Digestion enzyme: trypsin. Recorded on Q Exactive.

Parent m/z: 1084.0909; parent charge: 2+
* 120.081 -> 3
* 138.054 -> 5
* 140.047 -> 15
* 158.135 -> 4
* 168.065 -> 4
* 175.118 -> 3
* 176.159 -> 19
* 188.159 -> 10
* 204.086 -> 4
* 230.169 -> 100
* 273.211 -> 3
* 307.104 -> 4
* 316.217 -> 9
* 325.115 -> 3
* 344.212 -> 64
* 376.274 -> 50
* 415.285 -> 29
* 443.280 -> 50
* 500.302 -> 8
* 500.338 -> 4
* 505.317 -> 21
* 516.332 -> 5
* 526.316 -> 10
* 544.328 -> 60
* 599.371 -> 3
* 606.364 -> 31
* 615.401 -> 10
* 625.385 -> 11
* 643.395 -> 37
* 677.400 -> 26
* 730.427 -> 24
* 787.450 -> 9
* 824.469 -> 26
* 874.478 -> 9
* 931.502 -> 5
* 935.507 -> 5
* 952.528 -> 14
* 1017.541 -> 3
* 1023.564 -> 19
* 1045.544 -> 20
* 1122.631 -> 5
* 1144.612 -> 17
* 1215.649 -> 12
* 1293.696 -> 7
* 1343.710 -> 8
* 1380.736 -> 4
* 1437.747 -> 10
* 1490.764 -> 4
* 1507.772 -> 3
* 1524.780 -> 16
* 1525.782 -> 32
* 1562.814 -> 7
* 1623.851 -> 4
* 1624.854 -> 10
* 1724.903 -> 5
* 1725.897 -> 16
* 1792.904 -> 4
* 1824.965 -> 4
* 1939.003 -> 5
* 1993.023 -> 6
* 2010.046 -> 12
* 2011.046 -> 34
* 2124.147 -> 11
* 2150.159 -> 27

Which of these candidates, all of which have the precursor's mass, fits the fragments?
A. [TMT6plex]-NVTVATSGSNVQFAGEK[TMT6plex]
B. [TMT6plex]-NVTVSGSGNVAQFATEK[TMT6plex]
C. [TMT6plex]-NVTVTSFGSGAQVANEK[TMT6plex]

B. Ion matches (b and y): 9 for A, 27 for B and 9 for C.

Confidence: 99%
What each peak is:
- 120.081: imm. F
- 230.169: intact tag
- 316.217: a1
- 344.212: b1
- 376.274: y1
- 415.285: a2
- 443.280: b2
- 505.317: y2
- 516.332: a3
- 526.316: b3-H2O
- 544.328: b3
- 606.364: y3
- 615.401: a4
- 625.385: b4-H2O
- 643.395: b4
- 677.400: y4
- 730.427: b5
- 787.450: b6
- 824.469: y5
- 874.478: b7
- 931.502: b8
- 935.507: y6-NH3
- 952.528: y6
- 1023.564: y7
- 1045.544: b9
- 1122.631: y8
- 1144.612: b10
- 1215.649: b11
- 1293.696: y10
- 1343.710: b12
- 1380.736: y11
- 1437.747: y12
- 1490.764: b13
- 1524.780: y13
- 1623.851: y14
- 1724.903: y15